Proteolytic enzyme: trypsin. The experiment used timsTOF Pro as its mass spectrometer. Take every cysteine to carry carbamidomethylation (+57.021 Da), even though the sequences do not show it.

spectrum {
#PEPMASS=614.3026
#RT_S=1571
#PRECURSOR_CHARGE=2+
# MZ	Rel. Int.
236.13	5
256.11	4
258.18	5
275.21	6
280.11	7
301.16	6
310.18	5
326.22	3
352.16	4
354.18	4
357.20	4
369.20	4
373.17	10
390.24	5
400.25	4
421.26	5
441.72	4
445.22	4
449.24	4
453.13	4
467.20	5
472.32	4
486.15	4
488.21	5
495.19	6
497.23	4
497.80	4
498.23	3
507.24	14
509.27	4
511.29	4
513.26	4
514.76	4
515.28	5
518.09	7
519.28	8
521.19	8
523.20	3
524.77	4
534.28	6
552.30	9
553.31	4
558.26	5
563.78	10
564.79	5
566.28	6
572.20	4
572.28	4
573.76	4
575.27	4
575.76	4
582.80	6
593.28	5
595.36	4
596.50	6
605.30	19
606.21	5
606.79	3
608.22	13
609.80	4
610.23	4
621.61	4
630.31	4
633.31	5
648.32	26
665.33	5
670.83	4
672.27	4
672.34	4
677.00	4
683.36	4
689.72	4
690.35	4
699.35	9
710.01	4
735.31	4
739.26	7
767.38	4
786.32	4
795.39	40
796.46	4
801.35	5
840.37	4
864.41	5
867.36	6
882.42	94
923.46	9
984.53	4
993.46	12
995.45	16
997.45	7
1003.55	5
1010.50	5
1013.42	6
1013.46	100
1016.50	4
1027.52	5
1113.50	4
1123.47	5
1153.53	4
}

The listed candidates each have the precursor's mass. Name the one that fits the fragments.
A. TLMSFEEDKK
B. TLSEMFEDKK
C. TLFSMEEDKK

Best fit: A
b and y ion matches: 10 for A, 6 for B and 8 for C.

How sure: confident
Labelled peaks:
275.21 y2 +KK
390.24 y3 +D
519.28 y4 +E
648.32 y5 +E
795.39 y6 +F
882.42 y7 +S
441.72 y7++
1013.46 y8 +M
507.24 y8++
563.78 y9++ +L
258.18 y2-NH3
630.31 y5-H2O
864.41 y7-H2O
995.45 y8-H2O
498.23 y8-H2O++
605.30 p-H2O++
373.17 internal-EDK
495.19 internal-MSFE
521.19 internal-FEED